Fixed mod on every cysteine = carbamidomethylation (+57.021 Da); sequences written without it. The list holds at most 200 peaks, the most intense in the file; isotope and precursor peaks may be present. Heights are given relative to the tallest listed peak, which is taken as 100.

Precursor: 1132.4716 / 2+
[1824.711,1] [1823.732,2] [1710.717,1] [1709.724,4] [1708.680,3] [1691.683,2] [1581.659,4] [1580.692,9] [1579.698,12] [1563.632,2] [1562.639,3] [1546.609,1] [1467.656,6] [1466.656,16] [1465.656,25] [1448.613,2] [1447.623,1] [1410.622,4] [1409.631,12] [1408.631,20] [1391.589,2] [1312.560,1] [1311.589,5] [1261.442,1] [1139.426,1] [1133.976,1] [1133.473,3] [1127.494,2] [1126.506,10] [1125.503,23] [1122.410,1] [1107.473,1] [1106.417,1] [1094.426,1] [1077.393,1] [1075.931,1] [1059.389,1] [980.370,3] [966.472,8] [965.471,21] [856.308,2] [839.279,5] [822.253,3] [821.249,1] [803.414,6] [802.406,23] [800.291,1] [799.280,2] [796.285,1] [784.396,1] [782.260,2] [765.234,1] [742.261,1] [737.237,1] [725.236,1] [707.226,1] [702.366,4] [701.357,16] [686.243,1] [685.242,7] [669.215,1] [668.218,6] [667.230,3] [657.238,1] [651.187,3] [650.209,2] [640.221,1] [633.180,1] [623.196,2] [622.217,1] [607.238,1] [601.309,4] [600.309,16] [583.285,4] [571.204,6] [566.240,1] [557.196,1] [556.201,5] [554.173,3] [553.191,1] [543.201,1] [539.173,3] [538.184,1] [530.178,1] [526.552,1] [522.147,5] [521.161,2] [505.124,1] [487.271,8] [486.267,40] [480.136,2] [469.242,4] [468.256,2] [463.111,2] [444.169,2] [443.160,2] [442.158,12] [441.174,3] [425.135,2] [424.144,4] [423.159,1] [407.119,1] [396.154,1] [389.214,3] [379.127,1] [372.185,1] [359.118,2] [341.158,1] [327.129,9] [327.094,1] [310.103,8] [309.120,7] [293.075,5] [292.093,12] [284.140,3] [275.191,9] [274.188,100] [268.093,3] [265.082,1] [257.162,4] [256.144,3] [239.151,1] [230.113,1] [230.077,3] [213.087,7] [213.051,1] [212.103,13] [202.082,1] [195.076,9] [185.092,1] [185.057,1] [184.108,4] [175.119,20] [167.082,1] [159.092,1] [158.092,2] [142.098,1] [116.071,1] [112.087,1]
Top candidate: NPDNDENGPWCYTTNPDVR 99%
PTMs: only the fixed ones
Elemental formula: C94H134N28O36S
Theoretical neutral mass: 2262.9236 Da
Matched intensity: 83%
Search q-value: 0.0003
Precursor neutral mass: 2262.929 Da
Labelled peaks: [(175.119, "y1"), (274.188, "y2"), (389.214, "y3"), (486.267, "y4"), (600.309, "y5"), (701.357, "y6"), (802.406, "y7"), (965.471, "y8"), (1125.503, "y9"), (1311.589, "y10"), (1408.631, "y11"), (1465.656, "y12"), (1579.698, "y13"), (212.103, "b2"), (327.129, "b3"), (441.174, "b4"), (556.201, "b5"), (685.242, "b6"), (799.280, "b7"), (856.308, "b8"), (158.092, "y1-17"), (257.162, "y2-17"), (372.185, "y3-17"), (468.256, "y4-18"), (469.242, "y4-17"), (583.285, "y5-17"), (784.396, "y7-18"), (195.076, "b2-17"), (309.120, "b3-18"), (310.103, "b3-17"), (423.159, "b4-18"), (424.144, "b4-17"), (539.173, "b5-17"), (667.230, "b6-18"), (668.218, "b6-17"), (782.260, "b7-17"), (839.279, "b8-17"), (1122.410, "b10-17"), (184.108, "a2"), (185.092, "internal PD-28"), (202.082, "internal DN-28"), (213.087, "internal PD"), (230.077, "internal DN"), (256.144, "internal PW-28"), (284.140, "internal PW"), (341.158, "internal GPW"), (359.118, "internal NDE"), (442.158, "internal PDND"), (444.169, "internal PWC"), (571.204, "internal PDNDE"), (112.087, "immonium R-17"), (159.092, "immonium W"), (275.191, "y2+i"), (443.160, "internal PDND+i"), (487.271, "y4+i"), (601.309, "y5+i"), (669.215, "b6-17+i"), (686.243, "b6+i"), (702.366, "y6+i"), (803.414, "y7+i"), (966.472, "y8+i"), (1126.506, "y9+i"), (1409.631, "y11+i"), (1410.622, "y11+2i"), (1466.656, "y12+i"), (1467.656, "y12+2i"), (1580.692, "y13+i")]

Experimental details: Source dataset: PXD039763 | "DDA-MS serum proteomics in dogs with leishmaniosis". Species: Canis lupus familiaris. Serum from healthy and Leishmania-infected dogs was pooled and processed by enrichment and fractionation to build a DDA spectral library for later SWATH-MS. Sample conditions: material: serum; extract: SCX elution 100 mM NH4HCO3. The digestion used trypsin. MS instrument: Q Exactive.